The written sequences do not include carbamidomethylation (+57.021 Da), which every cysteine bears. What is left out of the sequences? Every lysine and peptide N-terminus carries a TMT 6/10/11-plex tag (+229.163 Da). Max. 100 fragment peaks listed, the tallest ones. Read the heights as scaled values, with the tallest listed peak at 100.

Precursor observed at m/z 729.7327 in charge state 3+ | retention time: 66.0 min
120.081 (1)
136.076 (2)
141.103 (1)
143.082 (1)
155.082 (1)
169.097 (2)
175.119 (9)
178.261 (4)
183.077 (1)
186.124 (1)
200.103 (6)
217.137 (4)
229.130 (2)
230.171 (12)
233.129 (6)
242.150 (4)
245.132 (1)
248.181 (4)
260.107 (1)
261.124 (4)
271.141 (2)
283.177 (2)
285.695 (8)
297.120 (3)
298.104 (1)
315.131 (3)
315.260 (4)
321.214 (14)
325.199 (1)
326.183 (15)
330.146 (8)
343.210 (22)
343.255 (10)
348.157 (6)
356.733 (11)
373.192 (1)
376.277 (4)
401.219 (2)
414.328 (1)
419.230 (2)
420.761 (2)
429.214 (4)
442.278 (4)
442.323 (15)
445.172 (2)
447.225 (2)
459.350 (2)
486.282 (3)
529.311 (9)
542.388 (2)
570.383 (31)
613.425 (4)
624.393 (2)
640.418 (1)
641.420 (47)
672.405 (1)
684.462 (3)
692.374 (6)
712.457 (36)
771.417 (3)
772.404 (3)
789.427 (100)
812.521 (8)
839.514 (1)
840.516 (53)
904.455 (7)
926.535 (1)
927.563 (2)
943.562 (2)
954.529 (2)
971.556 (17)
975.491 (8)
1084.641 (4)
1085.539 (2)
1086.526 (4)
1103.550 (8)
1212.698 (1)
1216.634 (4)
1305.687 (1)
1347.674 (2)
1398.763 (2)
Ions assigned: {"imm(Y)": 136.076, "internal-PA-CO": 141.103, "internal-AA": 143.082, "internal-PA": 169.097, "y1": 175.119, "internal-QA": 200.103, "internal-ML-CO": 217.137, "y2-NH3": 229.130, "intact tag": 230.171, "internal-PY-CO": 233.129, "internal-LQ": 242.150, "internal-ML": 245.132, "internal-QM": 260.107, "internal-PY": 261.124, "internal-QAA": 271.141, "internal-QAD": 315.131, "a1": 315.260, "y3-H2O": 325.199, "y3-NH3": 326.183, "internal-PYS-H2O": 330.146, "y3": 343.210, "b1": 343.255, "internal-PYS": 348.157, "internal-QML": 373.192, "a2": 414.328, "y4": 442.278, "b2": 442.323, "internal-PYSV": 447.225, "y5": 529.311, "a3": 542.388, "b3": 570.383, "a4": 613.425, "b4-NH3": 624.393, "b4": 641.420, "a5": 684.462, "y6": 692.374, "b5": 712.457, "y7-H2O": 771.417, "y7-NH3": 772.404, "y7": 789.427, "a6": 812.521, "b6": 840.516, "y8": 904.455, "a7": 943.562, "b7-NH3": 954.529, "b7": 971.556, "y9": 975.491, "b8": 1084.641, "y10-H2O": 1085.539, "y10-NH3": 1086.526, "y10": 1103.550, "b9": 1212.698, "y11": 1216.634, "y12": 1347.674, "b11": 1398.763}
Likeliest peptide: LVQAAQMLQADPYSVPAR
Match confidence: secure, 99%
Monoisotopic mass: 2186.1721 Da
Precursor error: +1.9 ppm
Explained intensity: 86%
Precursor neutral mass: 2186.176 Da

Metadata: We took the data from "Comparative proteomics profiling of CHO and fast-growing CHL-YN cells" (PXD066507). Organism of origin: Cricetulus griseus. Experimental condition: tmt channels: CHO-K1-IgG cells, CHL-YN-IgG cells, lung tissue (triplicates); fraction: 24. Proteolysis was carried out with trypsin. For these measurements the instrument was Orbitrap Fusion Lumos and fragmentation was done by HCD.